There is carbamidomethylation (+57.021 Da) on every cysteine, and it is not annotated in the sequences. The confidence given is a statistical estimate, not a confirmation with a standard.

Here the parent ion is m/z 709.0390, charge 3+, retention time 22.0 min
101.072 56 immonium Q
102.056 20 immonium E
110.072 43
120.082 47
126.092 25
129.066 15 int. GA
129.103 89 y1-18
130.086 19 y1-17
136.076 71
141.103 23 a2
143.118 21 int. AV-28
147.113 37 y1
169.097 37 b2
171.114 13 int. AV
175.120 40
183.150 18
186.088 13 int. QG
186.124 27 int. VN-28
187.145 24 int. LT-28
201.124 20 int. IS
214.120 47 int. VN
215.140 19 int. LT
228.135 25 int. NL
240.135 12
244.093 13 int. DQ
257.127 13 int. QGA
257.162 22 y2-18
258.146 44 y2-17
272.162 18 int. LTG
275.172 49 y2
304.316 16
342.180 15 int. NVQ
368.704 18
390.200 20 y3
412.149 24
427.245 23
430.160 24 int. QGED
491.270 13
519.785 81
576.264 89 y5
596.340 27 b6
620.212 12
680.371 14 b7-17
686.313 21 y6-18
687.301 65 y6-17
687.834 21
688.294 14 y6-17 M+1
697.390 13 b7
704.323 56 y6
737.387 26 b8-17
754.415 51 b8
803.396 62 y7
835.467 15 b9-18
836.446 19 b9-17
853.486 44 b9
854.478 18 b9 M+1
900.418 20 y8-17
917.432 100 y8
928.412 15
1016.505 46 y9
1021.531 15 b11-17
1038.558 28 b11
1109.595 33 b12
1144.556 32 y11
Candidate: APISNLTGVQGAVNVQGEDQK
Assignment confidence: very high
Modified residues: none
Molecular formula: C89H149N27O33
Calculated mass: 2124.0811 Da
Intensity explained: 76%
Bond coverage: 15 of 20
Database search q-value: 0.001
Precursor neutral mass: 2124.095 Da

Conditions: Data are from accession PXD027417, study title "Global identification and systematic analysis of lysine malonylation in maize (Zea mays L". Source organism: Zea mays. Sample conditions: strain: Qingnong-11; material: young leaves; time: four-leaf stage; setting: greenhouse, 25 °C; extract: anti-malonyllysine antibody enrichment of tryptic peptides. The enzyme used for digestion was trypsin. Instrument: Q Exactive Plus, HCD.